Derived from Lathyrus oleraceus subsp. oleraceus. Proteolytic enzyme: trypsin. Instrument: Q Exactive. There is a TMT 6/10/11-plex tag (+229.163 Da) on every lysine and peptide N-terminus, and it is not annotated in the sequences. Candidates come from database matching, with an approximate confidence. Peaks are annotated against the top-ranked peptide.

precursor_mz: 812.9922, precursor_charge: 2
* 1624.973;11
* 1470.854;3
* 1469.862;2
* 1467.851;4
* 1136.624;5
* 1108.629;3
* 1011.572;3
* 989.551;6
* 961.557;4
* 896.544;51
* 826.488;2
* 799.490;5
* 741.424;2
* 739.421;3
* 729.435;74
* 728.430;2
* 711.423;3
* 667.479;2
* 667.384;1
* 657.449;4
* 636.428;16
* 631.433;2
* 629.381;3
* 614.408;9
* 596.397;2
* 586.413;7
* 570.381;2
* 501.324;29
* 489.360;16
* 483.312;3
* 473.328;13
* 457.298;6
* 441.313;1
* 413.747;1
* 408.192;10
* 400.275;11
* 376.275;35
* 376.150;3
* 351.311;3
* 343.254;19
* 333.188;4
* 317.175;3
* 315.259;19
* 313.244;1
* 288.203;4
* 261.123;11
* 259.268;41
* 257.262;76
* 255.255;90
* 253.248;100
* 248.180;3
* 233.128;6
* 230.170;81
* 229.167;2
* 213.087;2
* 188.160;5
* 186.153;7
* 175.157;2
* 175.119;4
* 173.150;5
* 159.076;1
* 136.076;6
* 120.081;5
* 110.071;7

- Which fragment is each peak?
  376.275 = y1 +K; 489.360 = y2 +I; 636.428 = y3 +F; 799.490 = y4 +Y; 896.544 = y5 +P; 1011.572 = y6 +D; 343.254 = b1 +L; 400.275 = b2 +G; 501.324 = b3 +T; 614.408 = b4 +I; 729.435 = b5 +D; 826.488 = b6 +P; 989.551 = b7 +Y; 1136.624 = b8 +F; 483.312 = b3-H2O; 596.397 = b4-H2O; 711.423 = b5-H2O; 315.259 = a1; 473.328 = a3; 586.413 = a4; 961.557 = a7; 1108.629 = a8; 1624.973 = precursor; 376.150 = internal DPY; 408.192 = internal PYF; 120.081 = imm F; 136.076 = imm Y; 230.170 = intact tag

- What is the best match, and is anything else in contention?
  LGTIDPYFIK 99%

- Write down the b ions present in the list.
  b1, b2, b3, b4, b5, b6, b7 and b8.

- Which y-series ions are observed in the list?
  y1, y2, y3, y4, y5 and y6.

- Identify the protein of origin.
  Probable UDP-arabinopyranose mutase 1 (UPTG, O04300, Pisum sativum), residues 320 to 329.

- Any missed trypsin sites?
  There are none.